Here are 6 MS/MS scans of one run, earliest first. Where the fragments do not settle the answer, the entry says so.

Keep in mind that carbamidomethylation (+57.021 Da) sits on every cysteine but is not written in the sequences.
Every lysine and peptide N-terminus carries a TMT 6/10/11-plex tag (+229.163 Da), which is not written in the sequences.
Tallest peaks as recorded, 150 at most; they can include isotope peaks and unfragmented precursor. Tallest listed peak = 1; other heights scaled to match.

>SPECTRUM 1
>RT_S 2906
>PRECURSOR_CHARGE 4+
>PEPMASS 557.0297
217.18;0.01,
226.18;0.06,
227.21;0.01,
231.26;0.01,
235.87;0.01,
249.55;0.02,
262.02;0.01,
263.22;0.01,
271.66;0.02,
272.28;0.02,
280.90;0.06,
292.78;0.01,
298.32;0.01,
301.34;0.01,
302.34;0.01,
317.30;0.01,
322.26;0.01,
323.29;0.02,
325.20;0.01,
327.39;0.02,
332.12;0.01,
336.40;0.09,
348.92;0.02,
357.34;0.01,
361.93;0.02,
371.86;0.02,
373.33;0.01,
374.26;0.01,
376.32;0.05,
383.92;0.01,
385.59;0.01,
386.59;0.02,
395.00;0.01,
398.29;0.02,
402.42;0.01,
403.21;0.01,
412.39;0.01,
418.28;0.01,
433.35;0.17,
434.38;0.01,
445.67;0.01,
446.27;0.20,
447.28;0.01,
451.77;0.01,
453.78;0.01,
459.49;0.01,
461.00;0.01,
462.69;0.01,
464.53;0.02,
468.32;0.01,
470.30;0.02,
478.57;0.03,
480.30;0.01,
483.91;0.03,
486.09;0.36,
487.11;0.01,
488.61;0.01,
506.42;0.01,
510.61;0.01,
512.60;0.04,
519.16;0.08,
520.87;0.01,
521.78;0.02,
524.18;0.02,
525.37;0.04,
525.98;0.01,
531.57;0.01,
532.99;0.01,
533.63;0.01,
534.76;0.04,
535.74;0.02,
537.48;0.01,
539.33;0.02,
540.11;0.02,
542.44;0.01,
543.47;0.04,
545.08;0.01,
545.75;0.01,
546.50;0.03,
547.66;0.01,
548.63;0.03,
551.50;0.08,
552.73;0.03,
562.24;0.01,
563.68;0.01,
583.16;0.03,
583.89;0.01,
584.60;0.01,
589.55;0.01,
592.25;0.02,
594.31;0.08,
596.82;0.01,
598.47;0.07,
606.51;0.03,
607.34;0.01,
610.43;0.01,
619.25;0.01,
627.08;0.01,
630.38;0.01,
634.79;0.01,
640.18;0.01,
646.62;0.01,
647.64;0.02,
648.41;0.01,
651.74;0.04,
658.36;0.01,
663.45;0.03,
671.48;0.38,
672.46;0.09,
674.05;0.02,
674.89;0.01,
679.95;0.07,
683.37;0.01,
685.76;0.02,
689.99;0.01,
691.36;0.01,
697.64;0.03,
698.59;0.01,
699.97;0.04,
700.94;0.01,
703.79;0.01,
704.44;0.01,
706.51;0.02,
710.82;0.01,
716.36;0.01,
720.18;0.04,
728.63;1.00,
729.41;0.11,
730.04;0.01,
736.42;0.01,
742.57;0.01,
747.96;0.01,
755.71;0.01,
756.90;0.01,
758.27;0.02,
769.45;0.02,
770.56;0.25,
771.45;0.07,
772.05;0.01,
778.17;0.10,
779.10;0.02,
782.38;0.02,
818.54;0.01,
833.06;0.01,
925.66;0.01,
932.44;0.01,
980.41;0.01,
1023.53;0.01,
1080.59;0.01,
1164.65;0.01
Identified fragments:
  728.63 y10²⁺
  671.48 b4
  486.09 y10³⁺
  770.56 b5
  446.27 b2
  433.35 y2
  778.17 y11²⁺
  336.40 b4²⁺
  672.46 b4 M+1
  771.45 b5 M+1
  679.95 y9²⁺
  376.32 y1
  525.37 b3-H2O
  543.47 b3
  606.51 y8²⁺
  434.38 y2 M+1
  447.28 b2 M+1
Best hit: SEPQVPFQHTCTEGK with a sodium ion in place of a proton (+21.982 Da); the site is not settled
Probability correct: 0.90

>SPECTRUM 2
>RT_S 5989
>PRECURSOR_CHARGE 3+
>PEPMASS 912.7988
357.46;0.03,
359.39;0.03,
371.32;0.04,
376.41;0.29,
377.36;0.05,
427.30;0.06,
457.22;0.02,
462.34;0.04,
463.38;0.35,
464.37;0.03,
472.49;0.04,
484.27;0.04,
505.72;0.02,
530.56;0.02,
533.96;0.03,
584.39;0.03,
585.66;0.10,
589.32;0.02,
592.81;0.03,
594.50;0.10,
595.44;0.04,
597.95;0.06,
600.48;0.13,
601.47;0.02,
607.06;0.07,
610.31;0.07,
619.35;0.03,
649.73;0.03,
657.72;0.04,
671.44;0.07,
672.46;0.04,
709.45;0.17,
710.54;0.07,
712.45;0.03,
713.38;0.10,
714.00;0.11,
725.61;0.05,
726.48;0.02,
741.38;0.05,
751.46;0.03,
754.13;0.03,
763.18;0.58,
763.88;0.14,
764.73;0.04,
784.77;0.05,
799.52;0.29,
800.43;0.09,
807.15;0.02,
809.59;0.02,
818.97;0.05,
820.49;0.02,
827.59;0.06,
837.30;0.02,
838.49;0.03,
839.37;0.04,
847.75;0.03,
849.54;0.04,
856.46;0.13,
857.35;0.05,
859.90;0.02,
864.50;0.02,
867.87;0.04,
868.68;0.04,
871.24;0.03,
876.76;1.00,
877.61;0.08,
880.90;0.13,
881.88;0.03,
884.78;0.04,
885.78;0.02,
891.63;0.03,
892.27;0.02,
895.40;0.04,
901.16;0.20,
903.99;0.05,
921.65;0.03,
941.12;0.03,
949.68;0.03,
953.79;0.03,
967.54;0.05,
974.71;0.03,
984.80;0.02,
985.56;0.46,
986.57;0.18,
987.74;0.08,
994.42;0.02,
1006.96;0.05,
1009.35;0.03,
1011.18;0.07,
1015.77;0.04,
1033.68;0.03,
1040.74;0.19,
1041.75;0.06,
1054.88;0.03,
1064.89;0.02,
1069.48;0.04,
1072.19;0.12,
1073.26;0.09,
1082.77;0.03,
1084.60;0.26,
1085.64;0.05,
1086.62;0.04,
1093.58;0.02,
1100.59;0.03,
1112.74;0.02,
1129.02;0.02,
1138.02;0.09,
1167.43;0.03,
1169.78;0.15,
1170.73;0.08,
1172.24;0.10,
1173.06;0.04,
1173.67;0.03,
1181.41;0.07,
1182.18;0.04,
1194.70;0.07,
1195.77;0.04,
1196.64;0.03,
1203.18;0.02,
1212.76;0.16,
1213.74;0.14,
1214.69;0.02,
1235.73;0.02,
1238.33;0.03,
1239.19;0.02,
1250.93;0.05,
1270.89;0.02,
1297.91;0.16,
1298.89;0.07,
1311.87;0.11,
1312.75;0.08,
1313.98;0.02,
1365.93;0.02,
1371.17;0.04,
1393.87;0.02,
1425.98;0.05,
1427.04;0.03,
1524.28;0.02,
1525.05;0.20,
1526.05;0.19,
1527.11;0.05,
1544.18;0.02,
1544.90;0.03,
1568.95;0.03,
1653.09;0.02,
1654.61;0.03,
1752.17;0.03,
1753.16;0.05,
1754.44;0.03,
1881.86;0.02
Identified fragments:
  876.76 b13²⁺
  763.18 b11²⁺
  985.56 y6
  463.38 y2
  376.41 y1
  799.52 b5
  1084.60 y7
  1525.05 b11
  1526.05 b11 M+1
  1040.74 b7
  986.57 y6 M+1
  709.45 y4
  1297.91 b9
  1212.76 y8
  1169.78 b8
  1213.74 y8 M+1
  856.46 y5
  600.48 b3
  1072.19 b16²⁺
  1311.87 y9
  585.66 b8²⁺
  594.50 y3
  713.38 b10²⁺
  1172.24 b18-H2O²⁺
  1138.02 b17²⁺
  800.43 b5 M+1
  1170.73 b8 M+1
  1312.75 y9 M+1
  1298.89 b9 M+1
  710.54 y4 M+1
  1194.70 y8-H2O
  671.44 b4
  1041.75 b7 M+1
  857.35 y5 M+1
  377.36 y1 M+1
  967.54 y6-H2O
  1425.98 b10
  1085.64 y7 M+1
  472.49 b2
  595.44 y3 M+1
  672.46 b4 M+1
  1033.68 y15²⁺
  1427.04 b10 M+1
  941.12 b14²⁺
  1752.17 b13
  464.37 y2 M+1
  838.49 y5-H2O
  1653.09 b12
  601.47 b3 M+1
Best hit: ELQAQLQEQQVQVEM(ox)DMSK
Probability correct: 0.85
Competing matches: ELQAQLQEQQVQVEMDM(ox)SK (0.10)
The peaks do not settle the modification site.

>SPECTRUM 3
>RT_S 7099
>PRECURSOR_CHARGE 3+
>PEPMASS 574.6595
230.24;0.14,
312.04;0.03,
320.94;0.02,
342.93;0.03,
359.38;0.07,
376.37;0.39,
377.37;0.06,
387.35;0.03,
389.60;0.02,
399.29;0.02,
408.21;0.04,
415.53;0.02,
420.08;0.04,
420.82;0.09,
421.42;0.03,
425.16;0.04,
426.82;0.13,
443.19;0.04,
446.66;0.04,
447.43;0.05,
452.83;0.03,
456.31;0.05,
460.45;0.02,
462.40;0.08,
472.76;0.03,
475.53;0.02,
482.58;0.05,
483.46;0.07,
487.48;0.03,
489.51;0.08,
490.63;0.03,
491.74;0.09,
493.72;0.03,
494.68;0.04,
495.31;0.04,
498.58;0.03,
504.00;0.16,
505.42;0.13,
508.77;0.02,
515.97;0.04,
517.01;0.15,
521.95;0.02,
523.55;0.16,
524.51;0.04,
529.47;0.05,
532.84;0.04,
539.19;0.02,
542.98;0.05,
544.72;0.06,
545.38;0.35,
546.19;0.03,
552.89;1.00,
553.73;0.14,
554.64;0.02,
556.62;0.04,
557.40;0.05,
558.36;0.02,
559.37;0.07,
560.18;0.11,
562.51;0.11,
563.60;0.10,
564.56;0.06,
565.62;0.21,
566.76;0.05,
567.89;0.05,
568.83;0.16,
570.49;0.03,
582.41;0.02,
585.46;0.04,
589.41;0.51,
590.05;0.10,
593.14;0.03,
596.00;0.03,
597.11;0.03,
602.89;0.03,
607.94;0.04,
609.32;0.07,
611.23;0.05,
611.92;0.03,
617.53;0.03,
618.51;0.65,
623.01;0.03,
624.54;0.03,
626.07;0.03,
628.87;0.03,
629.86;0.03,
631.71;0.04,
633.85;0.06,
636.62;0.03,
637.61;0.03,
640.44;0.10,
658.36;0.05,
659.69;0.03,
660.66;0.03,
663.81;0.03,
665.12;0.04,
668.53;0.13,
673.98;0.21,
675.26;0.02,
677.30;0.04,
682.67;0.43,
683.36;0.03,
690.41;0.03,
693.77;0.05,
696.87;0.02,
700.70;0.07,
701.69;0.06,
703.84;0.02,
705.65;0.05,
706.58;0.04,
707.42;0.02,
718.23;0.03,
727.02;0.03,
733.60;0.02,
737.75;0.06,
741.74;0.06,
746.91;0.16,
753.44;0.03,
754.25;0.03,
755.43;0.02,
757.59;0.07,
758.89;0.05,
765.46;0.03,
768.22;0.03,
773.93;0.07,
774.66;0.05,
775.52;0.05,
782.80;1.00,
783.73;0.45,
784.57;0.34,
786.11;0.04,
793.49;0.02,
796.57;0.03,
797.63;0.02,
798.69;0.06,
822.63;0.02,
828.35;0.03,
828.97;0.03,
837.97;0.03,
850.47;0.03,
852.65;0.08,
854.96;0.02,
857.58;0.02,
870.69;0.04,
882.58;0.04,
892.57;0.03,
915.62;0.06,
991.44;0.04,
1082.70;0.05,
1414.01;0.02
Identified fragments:
  552.89 b8²⁺
  618.51 y3
  589.41 y8²⁺
  682.67 y10²⁺
  376.37 y1
  545.38 b3
  568.83 p-H2O³⁺
  426.82 y5²⁺ or b6-H2O²⁺
  505.42 y2
  640.44 b4-H2O
  757.59 b5
  377.37 y1 M+1
  658.36 b4
  870.69 b6
  546.19 b3 M+1
Best hit: EGELVLPDLEK plus a sodium ion in place of a proton (+21.982 Da), site not determined
Probability correct: 0.90

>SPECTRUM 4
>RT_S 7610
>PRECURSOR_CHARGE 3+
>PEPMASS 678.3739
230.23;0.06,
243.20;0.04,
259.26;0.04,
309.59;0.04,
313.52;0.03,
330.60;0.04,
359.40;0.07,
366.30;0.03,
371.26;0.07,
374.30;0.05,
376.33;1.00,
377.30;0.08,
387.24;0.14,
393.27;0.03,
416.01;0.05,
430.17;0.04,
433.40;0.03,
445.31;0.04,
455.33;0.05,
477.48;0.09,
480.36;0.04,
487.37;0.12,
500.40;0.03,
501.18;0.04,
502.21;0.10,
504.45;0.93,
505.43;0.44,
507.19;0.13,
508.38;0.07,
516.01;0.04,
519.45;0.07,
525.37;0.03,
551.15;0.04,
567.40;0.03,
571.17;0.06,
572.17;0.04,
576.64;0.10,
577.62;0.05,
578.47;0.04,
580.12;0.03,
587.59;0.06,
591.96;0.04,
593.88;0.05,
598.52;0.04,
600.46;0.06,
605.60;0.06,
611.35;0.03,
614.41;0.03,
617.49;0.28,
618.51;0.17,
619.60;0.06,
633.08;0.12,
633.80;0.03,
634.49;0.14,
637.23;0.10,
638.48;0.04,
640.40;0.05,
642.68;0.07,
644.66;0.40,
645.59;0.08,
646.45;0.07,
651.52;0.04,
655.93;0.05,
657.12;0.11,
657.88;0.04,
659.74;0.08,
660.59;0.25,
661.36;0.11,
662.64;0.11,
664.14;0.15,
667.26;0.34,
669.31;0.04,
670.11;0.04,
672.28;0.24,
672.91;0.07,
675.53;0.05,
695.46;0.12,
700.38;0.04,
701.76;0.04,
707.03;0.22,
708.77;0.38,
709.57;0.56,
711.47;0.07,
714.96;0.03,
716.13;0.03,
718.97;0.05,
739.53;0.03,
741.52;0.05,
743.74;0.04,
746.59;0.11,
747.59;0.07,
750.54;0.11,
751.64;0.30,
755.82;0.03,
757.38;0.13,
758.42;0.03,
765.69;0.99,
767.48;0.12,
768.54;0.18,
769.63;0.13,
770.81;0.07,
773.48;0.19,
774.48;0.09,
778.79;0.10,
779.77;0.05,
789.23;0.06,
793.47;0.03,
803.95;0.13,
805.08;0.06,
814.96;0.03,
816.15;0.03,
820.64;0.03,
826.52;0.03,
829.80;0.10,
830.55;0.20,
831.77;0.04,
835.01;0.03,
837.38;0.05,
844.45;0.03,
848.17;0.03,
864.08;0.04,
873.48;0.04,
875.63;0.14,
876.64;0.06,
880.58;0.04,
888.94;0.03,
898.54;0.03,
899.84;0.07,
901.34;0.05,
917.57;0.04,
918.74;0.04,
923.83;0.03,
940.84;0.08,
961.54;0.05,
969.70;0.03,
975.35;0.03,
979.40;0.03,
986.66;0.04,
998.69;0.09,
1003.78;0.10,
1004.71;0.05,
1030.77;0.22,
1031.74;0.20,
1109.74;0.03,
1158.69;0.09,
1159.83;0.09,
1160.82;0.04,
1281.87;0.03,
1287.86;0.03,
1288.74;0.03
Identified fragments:
  376.33 y1
  765.69 b12²⁺
  504.45 y2
  644.66 b10²⁺
  708.77 b11²⁺
  617.49 y3
  1030.77 b8
  830.55 b6
  773.48 b5
  875.63 y5
  487.37 y2-NH3
  746.59 y4
  1003.78 y6
  1158.69 b9
  774.48 b5 M+1
  377.30 y1 M+1
  747.59 y4 M+1
  876.64 y5 M+1
  1004.71 y6 M+1
  917.57 b7
Best hit: EN(deam)SVLGSIQEELQK
Probability correct: 0.95

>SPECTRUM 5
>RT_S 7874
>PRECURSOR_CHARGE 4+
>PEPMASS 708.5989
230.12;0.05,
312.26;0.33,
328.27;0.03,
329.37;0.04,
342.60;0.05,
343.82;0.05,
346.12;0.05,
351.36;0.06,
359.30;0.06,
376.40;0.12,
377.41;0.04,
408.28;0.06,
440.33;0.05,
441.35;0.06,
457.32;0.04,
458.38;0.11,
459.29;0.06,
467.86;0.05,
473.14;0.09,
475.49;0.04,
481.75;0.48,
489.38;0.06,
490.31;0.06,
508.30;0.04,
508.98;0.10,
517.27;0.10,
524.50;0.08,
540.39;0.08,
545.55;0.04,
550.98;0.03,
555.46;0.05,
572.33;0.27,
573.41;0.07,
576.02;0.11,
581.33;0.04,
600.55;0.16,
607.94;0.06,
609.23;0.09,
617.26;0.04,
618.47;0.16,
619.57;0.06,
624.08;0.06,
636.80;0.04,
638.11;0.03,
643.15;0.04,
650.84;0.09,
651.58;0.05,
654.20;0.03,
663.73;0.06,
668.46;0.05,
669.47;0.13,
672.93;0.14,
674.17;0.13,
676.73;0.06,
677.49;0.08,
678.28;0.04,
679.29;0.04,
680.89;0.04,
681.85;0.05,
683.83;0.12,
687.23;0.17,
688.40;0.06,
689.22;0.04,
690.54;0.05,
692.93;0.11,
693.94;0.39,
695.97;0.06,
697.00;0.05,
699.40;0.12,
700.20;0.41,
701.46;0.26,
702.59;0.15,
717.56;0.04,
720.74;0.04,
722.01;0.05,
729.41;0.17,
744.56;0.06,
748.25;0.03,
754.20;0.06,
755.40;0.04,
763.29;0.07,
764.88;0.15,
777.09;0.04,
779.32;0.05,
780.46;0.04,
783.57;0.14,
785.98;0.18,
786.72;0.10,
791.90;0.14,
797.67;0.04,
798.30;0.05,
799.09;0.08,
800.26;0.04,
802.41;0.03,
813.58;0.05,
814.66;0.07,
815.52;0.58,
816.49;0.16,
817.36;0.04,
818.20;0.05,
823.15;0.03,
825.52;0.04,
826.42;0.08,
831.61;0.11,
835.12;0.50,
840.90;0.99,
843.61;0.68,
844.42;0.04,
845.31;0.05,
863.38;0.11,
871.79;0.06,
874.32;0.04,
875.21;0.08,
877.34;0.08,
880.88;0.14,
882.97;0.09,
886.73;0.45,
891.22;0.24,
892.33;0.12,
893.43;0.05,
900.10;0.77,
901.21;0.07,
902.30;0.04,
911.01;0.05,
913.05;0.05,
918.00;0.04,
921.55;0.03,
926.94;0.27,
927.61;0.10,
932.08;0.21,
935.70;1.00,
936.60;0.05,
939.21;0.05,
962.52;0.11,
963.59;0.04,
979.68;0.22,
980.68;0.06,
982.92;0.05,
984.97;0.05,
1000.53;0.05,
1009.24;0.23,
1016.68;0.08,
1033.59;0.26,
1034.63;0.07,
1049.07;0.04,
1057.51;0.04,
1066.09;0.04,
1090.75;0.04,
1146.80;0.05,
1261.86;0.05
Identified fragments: none
Best hit: unknown

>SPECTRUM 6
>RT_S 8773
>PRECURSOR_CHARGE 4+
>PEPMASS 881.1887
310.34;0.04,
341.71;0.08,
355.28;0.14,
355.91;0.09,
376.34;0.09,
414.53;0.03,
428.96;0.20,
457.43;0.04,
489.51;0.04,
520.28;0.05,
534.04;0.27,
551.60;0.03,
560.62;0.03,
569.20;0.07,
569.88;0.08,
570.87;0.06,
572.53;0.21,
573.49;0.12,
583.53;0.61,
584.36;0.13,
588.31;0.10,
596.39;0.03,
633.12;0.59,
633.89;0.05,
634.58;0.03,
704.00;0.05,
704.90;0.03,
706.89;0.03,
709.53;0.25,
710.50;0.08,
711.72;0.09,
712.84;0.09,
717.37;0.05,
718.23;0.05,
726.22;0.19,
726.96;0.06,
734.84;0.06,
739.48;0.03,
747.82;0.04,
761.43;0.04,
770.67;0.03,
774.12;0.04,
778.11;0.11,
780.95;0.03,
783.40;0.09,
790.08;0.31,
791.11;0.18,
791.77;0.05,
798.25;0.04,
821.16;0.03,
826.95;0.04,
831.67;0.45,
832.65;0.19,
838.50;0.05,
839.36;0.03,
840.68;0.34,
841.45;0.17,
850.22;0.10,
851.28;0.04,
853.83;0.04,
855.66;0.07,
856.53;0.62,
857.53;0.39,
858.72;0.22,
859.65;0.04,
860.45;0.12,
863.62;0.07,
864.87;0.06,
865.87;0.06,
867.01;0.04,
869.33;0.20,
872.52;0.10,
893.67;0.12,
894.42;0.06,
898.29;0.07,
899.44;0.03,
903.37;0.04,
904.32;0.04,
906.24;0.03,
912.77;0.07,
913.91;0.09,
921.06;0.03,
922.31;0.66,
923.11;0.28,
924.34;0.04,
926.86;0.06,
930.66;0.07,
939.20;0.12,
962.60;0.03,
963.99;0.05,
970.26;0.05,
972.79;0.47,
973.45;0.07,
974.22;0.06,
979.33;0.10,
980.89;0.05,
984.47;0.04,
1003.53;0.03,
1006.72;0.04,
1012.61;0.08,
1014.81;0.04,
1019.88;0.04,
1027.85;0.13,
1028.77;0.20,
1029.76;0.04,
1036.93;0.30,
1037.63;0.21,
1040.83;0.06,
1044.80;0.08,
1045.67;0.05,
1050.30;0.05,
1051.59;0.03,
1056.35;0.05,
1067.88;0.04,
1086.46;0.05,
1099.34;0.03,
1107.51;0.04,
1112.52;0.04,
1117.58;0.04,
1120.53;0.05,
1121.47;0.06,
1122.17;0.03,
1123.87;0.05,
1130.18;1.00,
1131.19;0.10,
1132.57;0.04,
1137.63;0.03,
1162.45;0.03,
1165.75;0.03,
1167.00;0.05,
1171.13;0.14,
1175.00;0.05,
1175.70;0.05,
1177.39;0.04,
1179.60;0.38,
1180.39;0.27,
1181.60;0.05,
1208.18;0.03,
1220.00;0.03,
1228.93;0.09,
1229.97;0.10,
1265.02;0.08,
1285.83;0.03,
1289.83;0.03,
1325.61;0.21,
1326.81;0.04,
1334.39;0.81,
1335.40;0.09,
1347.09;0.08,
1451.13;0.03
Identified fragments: none
Best hit: none found

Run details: The sample comes from Mus musculus. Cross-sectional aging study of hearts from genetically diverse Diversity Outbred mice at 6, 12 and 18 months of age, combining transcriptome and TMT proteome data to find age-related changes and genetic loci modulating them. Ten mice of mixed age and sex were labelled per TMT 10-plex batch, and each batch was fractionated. Sample details: strain: Diversity Outbred; material: heart; mixed in run: 10 mice of ages 6, 12 and 18 months, both sexes. The proteins had been digested by trypsin. The instrument in this experiment was Orbitrap Fusion; ions were fragmented by CID. Fragment masses are of low resolution, good to about 0.5 m/z.